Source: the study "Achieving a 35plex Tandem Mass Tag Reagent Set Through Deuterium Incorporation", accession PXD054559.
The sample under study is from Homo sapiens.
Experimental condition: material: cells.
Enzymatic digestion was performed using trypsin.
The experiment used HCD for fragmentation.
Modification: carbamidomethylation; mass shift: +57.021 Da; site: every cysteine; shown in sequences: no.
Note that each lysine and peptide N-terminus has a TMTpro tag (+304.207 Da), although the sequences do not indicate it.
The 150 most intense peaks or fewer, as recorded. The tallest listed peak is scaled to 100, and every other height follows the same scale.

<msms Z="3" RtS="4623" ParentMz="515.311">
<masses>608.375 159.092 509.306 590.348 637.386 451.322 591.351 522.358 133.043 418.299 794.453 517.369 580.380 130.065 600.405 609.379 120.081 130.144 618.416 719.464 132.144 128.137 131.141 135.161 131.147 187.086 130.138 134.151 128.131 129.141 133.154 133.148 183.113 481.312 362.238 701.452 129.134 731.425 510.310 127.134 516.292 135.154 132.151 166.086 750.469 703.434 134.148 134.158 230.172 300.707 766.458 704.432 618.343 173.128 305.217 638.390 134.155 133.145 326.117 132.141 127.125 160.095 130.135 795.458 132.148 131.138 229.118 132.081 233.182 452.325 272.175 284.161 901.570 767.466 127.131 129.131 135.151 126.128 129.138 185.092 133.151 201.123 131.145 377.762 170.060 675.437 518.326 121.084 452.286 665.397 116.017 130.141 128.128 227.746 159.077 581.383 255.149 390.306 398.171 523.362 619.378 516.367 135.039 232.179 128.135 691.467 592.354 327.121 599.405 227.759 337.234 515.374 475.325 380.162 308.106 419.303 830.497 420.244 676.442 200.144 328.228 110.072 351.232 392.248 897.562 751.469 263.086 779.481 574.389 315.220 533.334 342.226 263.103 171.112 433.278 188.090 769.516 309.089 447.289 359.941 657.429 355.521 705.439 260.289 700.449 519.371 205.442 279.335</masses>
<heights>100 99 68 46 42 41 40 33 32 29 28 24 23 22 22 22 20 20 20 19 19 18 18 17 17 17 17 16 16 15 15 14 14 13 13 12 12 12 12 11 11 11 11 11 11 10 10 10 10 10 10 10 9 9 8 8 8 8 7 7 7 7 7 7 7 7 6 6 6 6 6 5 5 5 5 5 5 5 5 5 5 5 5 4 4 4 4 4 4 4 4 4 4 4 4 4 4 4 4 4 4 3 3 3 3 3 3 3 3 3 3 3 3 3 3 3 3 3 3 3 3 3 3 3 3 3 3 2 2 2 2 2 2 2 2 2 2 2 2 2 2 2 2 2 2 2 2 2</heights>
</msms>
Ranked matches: {"GFVWLDAK": "confident"}
Theoretical neutral mass: 1542.9055 Da | Matched intensity: 62% | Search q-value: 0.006 | Species: Homo sapiens | Neutral mass: 1542.911 Da
Ions assigned:
120.08 Imm-F
121.08 Imm-F isotope
126.13 reporter ion
127.13 reporter ion
127.13 reporter ion
127.13 reporter ion
128.13 reporter ion
128.13 reporter ion
128.14 reporter ion
128.14 reporter ion
129.13 reporter ion
129.13 reporter ion
129.14 reporter ion
129.14 reporter ion
130.14 reporter ion
130.14 reporter ion
130.14 reporter ion
130.14 reporter ion
131.14 reporter ion
131.14 reporter ion
131.15 reporter ion
131.15 reporter ion
132.14 reporter ion
132.14 reporter ion
132.15 reporter ion
132.15 reporter ion
133.15 reporter ion
133.15 reporter ion
133.15 reporter ion
133.15 reporter ion
134.15 reporter ion
134.15 reporter ion
134.16 reporter ion
134.16 reporter ion
135.15 reporter ion
135.15 reporter ion
135.16 reporter ion
159.09 Imm-W
160.10 Imm-W isotope
201.12 internal-LD-CO
229.12 internal-LD
305.22 cleaved tag
362.24 b(1)
451.32 y(1)
452.33 y(1) isotope
481.31 a(2)
509.31 b(2)
510.31 b(2) isotope
522.36 y(2)
523.36 y(2) isotope
580.38 a(3)
581.38 a(3) isotope
608.38 b(3)
609.38 b(3) isotope
619.38 y(3)-H2O
637.39 y(3)
638.39 y(3) isotope
750.47 y(4)
751.47 y(4) isotope
766.46 a(4)
767.47 a(4) isotope
794.45 b(4)
795.46 b(4) isotope